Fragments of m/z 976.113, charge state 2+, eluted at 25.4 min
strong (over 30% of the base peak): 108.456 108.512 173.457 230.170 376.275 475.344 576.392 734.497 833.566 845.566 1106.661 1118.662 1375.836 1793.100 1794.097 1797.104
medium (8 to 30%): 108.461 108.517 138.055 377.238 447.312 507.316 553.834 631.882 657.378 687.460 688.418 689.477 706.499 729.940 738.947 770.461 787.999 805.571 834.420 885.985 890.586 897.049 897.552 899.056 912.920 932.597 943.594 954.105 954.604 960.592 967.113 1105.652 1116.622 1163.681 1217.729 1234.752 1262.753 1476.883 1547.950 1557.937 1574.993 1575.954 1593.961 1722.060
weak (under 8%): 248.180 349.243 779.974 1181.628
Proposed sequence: [+229.1629]-FK[+229.1629]VGTDGVITVK[+229.1629] (prob. 99%)
PTMs: a TMT 6/10/11-plex tag on the N-terminus, a TMT 6/10/11-plex tag on K2 and a TMT 6/10/11-plex tag on K12
Calculated mass: 1950.2122 Da
Bond coverage: 11 of 11
Observed mass: 1950.211 Da
Order not shown by the fragments: none
Ions assigned:
376.275 → y1
475.344 → y2
576.392 → y3
689.477 → y4
845.566 → y6
960.592 → y7
1118.662 → y9
1217.729 → y10
1574.993 → y11
787.999 → y11 2+
377.238 → b1
734.497 → b2
833.566 → b3
890.586 → b4
1106.661 → b6
553.834 → b6 2+
1163.681 → b7
1262.753 → b8
631.882 → b8 2+
1375.836 → b9
688.418 → b9 2+
1476.883 → b10
738.947 → b10 2+
1575.954 → b11
729.940 → b10-H2O 2+
1557.937 → b11-H2O
349.243 → a1
706.499 → a2
805.571 → a3
1234.752 → a8
1547.950 → a11
967.113 → parent-H2O 2+
230.170 → tag ion

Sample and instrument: Sample: Homo sapiens. Recorded for this sample: material: sperm from semen; clinical group: normal. The proteins had been digested by trypsin. Instrument and fragmentation method: Orbitrap Fusion, HCD.